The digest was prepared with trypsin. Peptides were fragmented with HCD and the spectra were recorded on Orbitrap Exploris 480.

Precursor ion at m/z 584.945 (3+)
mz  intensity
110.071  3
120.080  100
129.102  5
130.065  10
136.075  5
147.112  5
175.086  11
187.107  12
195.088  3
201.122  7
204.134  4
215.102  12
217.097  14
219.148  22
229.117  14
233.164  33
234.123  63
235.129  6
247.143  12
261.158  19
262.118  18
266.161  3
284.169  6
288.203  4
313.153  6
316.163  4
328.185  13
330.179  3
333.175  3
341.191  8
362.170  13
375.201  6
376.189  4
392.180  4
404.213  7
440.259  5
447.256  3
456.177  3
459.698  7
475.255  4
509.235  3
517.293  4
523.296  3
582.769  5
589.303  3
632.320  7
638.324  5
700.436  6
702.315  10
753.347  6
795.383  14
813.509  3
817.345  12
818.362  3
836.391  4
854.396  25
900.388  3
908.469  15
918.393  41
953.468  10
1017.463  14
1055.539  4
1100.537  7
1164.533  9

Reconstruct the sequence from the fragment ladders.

At charge 3+, a precursor m/z of 584.945 gives a neutral mass of 1751.813 Da.

y ions read from the C-terminal end; the starting point is water plus a proton (19.018):
y1 147.112: +128.094 = K
y2 284.169: +137.057 = H
y3 341.191: +57.022 = G
y4 440.259: +99.068 = V
y6 702.315: +262.056 = a gap that could be D + M(+15.99)
y7 817.345: +115.030 = D
y8 918.393: +101.048 = T
y9 1017.463: +99.070 = V
y10 1164.533: +147.070 = F
Delta (MH+ - last y): 588.29 = an open gap

b series, N-terminal end first, starting from the mass of a proton (1.007):
b2 262.118: +261.111 = a gap that could be F + N
b3 375.201: +113.083 = L/I
b5 589.303: +214.102 = a gap that could be D + V

Partial sequence: <gap 261.111>L<gap 214.102>FVTD<gap 262.056>VGHK. Leu and Ile weigh the same, so both are written L.

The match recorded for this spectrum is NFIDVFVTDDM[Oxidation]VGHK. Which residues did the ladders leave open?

- NF: calculated 261.111, observed 261.111
- DV: calculated 214.095, observed 214.102
- DM[Oxidation]: calculated 262.062, observed 262.056
Calculated mass 1751.819 Da; observed 1751.813 Da.

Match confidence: firm
Peak annotations:
147.11  y_1
284.17  y_2
341.19  y_3
440.26  y_4
702.32  y_6
817.35  y_7
918.39  y_8
459.70  y_8^2
1017.46  y_9
509.24  y_9^2
1164.53  y_10
582.77  y_10^2
262.12  b_2
375.20  b_3
589.30  b_5
129.10  y_1-H2O
266.16  y_2-H2O
523.30  y_5-CH4SO
638.32  y_6-CH4SO
753.35  y_7-CH4SO
854.40  y_8-CH4SO
900.39  y_8-H2O
953.47  y_9-CH4SO
1100.54  y_10-CH4SO
234.12  a_2
187.11  DV-CO internal
195.09  GH internal
201.12  VT internal
215.10  DV internal
219.15  VF-CO internal
229.12  ID internal
233.16  FI-CO internal
247.14  VF internal
261.16  FI internal
328.19  IDV internal
362.17  DVF internal
447.26  VFVT internal
475.26  FIDV internal
110.07  imm. H
120.08  imm. F
235.13  a_2 iso1